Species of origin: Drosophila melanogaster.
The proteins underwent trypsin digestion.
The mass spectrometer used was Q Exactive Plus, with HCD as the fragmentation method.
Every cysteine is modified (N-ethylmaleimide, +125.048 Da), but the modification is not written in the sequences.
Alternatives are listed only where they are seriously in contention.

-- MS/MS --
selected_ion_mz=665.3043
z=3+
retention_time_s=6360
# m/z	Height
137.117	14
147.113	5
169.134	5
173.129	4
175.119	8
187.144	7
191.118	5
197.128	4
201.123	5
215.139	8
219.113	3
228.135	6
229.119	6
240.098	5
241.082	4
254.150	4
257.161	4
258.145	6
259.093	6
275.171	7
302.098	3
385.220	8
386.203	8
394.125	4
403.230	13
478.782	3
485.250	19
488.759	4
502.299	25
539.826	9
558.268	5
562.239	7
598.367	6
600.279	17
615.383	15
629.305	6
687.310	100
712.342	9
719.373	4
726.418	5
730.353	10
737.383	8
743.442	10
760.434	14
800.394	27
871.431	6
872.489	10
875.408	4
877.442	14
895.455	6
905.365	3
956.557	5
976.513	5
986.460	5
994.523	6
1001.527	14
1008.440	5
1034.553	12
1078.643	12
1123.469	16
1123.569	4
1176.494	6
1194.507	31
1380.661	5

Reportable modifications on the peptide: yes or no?
No modification to report.

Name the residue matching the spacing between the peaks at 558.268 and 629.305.
They sit 71.037 apart, and that matches alanine (A) (residue mass 71.037).

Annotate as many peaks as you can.
| m/z | ion |
|---|---|
| 175.119 | y1 +R |
| 485.250 | y3 +YF |
| 600.279 | y4 +D |
| 687.310 | y5 +S |
| 800.394 | y6 +I |
| 871.431 | y7 +A |
| 986.460 | y8 +D |
| 219.113 | b2 +AF |
| 558.268 | b5 +THT |
| 629.305 | b6 +A |
| 730.353 | b7 +T |
| 1008.440 | b9 +YD |
| 1123.469 | b10 +D |
| 562.239 | b10^2+ |
| 1194.507 | b11 +A |
| 712.342 | b7-H2O |
| 875.408 | b8-H2O |
| 1176.494 | b11-H2O |
| 191.118 | a2 |
| 173.129 | internal IS-CO |
| 201.123 | internal IS |
| 302.098 | internal DDA |
| 394.125 | internal YDD |

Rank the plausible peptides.
  AFTHTATYDDAISDYFR (very strong)
Another precursor seems to contribute: LTGPDGPVGTVEEQIVQQK (3+), giving y1 147.113, b2 215.139, y2 275.171, y3 403.230, y4 502.299, y5 615.383, b8 737.383, y6 743.442, y7 872.489, b10 895.455, b11 994.523, y8 1001.527, b12 1123.569, b14 1380.661